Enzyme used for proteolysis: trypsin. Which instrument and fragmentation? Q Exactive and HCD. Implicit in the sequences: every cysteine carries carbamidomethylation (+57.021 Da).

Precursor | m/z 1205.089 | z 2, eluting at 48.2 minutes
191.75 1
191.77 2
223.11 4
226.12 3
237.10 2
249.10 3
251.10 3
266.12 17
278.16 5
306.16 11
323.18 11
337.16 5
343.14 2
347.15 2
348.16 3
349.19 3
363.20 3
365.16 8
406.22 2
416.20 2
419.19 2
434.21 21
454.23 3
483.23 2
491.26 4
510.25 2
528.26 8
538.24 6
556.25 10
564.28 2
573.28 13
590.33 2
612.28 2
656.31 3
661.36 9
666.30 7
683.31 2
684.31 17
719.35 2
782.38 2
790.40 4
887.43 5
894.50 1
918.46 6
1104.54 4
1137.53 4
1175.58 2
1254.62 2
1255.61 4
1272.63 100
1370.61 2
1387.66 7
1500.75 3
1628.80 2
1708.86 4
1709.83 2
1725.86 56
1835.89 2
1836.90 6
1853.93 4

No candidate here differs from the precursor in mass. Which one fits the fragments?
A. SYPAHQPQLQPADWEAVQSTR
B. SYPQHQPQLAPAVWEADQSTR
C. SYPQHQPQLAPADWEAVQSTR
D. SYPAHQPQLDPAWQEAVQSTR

D fits best.

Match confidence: very high, 99%
Fragment matches:
- y3, 363.20
- y4, 491.26
- y5, 590.33
- y6, 661.36
- y7, 790.40
- y8, 918.46
- y9, 1104.54
- y10, 1175.58
- y11, 1272.63
- y12, 1387.66
- y13, 1500.75
- y14, 1628.80
- y15, 1725.86
- y16, 1853.93
- b2, 251.10
- b3, 348.16
- b4, 419.19
- b5, 556.25
- b6, 684.31
- b10, 1137.53
- y11-H2O, 1254.62
- y11-NH3, 1255.61
- y16-NH3, 1836.90
- b5-H2O, 538.24
- b6-H2O, 666.30
- a2, 223.11
- a5, 528.26
- a6, 656.31
- internal-QP, 226.12
- internal-HQ, 266.12
- internal-PAH, 306.16
- internal-PAHQ, 434.21
- internal-PQLD, 454.23
- internal-PAWQ, 483.23
- internal-PAWQE, 612.28
- internal-PAWQEA, 683.31